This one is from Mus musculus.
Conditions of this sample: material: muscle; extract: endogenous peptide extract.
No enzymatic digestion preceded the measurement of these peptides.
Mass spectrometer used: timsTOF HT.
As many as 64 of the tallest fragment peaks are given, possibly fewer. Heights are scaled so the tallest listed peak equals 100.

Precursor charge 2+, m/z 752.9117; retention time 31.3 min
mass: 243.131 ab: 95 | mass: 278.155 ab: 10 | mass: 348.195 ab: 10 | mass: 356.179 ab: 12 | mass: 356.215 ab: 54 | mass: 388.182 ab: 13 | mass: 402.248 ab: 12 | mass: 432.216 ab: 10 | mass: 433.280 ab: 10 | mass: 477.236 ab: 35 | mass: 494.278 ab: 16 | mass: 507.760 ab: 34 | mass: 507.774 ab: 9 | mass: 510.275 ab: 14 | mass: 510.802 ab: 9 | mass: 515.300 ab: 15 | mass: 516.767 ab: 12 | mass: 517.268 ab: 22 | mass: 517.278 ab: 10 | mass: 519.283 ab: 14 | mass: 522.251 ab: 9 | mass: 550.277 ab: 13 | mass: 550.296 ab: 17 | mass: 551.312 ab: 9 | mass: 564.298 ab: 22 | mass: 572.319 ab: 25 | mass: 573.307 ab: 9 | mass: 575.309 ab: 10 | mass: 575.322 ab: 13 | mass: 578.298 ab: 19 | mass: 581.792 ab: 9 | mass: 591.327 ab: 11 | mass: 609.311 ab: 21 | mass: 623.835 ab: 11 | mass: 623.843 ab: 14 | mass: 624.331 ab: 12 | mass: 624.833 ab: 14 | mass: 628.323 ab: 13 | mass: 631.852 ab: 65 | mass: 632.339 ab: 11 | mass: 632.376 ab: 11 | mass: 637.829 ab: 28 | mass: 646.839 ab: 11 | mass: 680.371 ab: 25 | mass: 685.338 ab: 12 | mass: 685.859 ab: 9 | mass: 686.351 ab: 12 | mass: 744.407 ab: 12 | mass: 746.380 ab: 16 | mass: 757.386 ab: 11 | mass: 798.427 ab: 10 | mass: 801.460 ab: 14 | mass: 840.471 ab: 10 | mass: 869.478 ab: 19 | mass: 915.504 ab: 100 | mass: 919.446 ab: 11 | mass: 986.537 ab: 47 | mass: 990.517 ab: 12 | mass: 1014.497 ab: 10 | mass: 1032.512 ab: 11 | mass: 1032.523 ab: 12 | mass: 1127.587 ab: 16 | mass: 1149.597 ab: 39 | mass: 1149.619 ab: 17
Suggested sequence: IELYAGGTKGHFLV, near certain
Modifications: none; Formula: C71H109N17O19; Matched intensity: 53%; Bond coverage: 9 of 13; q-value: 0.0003
Assignments: 243.131 [b2], 348.195 [int. LYA], 356.215 [b3], 477.236 [int. ELYA], 515.300 [y4], 519.283 [b4], 564.298 [b11^2+], 572.319 [y5], 575.309 [y11^2+], 631.852 [y12^2+], 637.829 [b12^2+], 685.859 [b13-NH3^2+], 686.351 [b7-H2O], 744.407 [prec-NH3^2+], 801.460 [y7], 840.471 [y8-H2O], 915.504 [y9], 986.537 [y10], 990.517 [b10], 1127.587 [b11], 1149.597 [y11]